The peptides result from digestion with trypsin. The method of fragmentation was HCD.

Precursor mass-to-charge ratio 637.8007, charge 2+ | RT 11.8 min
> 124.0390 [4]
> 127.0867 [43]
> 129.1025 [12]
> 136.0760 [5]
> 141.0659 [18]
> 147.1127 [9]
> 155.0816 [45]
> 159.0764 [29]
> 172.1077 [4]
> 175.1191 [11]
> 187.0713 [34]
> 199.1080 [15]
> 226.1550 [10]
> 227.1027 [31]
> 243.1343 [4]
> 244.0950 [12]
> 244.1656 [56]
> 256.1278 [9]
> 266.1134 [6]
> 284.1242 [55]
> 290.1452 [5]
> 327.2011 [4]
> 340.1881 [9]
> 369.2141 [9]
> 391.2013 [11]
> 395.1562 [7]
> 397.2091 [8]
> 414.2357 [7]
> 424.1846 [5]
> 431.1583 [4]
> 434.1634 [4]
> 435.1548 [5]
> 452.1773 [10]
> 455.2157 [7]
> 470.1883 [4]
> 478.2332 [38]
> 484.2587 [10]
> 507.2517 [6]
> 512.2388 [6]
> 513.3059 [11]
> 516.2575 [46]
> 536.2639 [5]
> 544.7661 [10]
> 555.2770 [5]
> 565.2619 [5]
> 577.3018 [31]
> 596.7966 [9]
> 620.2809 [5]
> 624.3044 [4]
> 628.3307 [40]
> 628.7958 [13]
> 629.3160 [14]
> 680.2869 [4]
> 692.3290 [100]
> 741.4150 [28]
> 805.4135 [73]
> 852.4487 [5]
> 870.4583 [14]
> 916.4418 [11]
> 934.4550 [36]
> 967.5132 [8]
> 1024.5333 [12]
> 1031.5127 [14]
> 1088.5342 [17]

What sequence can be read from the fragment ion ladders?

Converting the precursor at m/z 637.8007 (2+) to neutral mass gives 1273.587 Da.

y series (read from the C-terminus; start 19.018, water plus a proton):
y1 147.1127: +128.0949 = K
y2 244.1656: +97.0529 = P
y3 391.2013: +147.0357 = M(+15.99)
y4 478.2332: +87.0319 = S
y5 577.3018: +99.0686 = V
y6 692.3290: +115.0272 = D
y7 805.4135: +113.0845 = L/I
y8 934.4550: +129.0415 = E
y9 1031.5127: +97.0577 = P
y10 1088.5342: +57.0215 = G
Taking the last y ion from MH+ leaves 186.06 = a gap (could be W, or A + D, or E + G, in either order)

b ions in order from the N-terminus, measured from a proton (1.007):
b ion 187.0713: +186.0640 = a gap (could be W, or A + D, or E + G, in either order)
b ion 244.0950: +57.0237 = G
b ion 470.1883: +226.0933 = a gap (could be E + P, in either order)

From these steps alone: <gap 186.0640>GPELDVSM[Oxidation]PK. L = Leu or Ile.

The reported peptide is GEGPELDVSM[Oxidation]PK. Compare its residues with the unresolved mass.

GE weighs 186.064, for the gap of 186.0640.
The peptide's calculated mass is 1273.586 Da.

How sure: 99%
Annotated peaks:
- 127.0867: GP-CO internal
- 129.1025: y1-H2O
- 147.1127: y1
- 155.0816: GP internal
- 159.0764: a2
- 187.0713: b2
- 199.1080: PE-CO internal
- 226.1550: y2-H2O
- 227.1027: PE internal
- 243.1343: EL internal
- 244.0950: b3
- 244.1656: y2
- 266.1134: EGP-H2O internal
- 284.1242: EGP internal
- 327.2011: y3-CH4SO
- 340.1881: PEL internal
- 391.2013: y3
- 397.2091: GPEL internal
- 414.2357: y4-CH4SO
- 452.1773: b5-H2O
- 455.2157: PELD internal
- 470.1883: b5
- 478.2332: y4
- 484.2587: y9-CH4SO 2+
- 507.2517: y9-H2O 2+
- 513.3059: y5-CH4SO
- 516.2575: y9 2+
- 544.7661: y10 2+
- 565.2619: b6-H2O
- 577.3018: y5
- 628.3307: y6-CH4SO
- 628.7958: precursor-H2O 2+
- 680.2869: b7-H2O
- 692.3290: y6
- 741.4150: y7-CH4SO
- 805.4135: y7
- 870.4583: y8-CH4SO
- 916.4418: y8-H2O
- 934.4550: y8
- 967.5132: y9-CH4SO
- 1024.5333: y10-CH4SO
- 1031.5127: y9
- 1088.5342: y10